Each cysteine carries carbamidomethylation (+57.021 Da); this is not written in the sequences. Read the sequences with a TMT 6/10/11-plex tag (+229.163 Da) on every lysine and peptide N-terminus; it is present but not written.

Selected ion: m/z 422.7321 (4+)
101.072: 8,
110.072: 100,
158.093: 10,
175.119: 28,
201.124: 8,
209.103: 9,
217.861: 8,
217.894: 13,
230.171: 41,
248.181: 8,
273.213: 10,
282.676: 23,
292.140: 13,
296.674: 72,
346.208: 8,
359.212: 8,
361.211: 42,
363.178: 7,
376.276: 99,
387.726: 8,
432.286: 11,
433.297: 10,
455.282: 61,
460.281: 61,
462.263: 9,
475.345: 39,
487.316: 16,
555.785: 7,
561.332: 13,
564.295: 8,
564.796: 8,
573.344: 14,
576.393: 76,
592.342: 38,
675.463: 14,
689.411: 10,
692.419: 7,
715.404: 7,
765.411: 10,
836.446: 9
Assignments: y(1) +K 376.28; y(4) +CTQ 765.41; y(5) +A 836.45; y(8)²⁺ +PGH 564.30; b(1) +M 361.21; b(2) +V 460.28; b(3) +T 561.33; b(5) +PG 715.40; y(2)-NH3 487.32; y(8)-NH3²⁺ 555.79; a(2) 432.29; internal VT 201.12; internal HA 209.10; internal PGH 292.14; internal PGHA 363.18; imm Q 101.07; imm H 110.07; intact tag 230.17; y(8)²⁺ M+1 564.80
Hits:
#1 MVTPGHACTQK: 0.99
Mods: only the fixed ones
Elemental formula: C66[13C]8H124N18[15N]2O20S2
Theoretical neutral mass: 1686.8951 Da
Mass error: +2.5 ppm
Share of listed intensity explained: 50%
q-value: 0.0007
Neutral mass: 1686.899 Da
Residues whose order the peaks leave open: P4-G5, C8-Q10

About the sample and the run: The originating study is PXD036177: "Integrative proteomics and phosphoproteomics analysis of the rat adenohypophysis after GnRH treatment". Material from Rattus norvegicus was analysed. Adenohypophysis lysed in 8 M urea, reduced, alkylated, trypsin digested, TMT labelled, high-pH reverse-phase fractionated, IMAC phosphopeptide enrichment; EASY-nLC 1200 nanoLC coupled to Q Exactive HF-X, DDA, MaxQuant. The protein sample was treated with trypsin for digestion. Fragment ions were generated by HCD.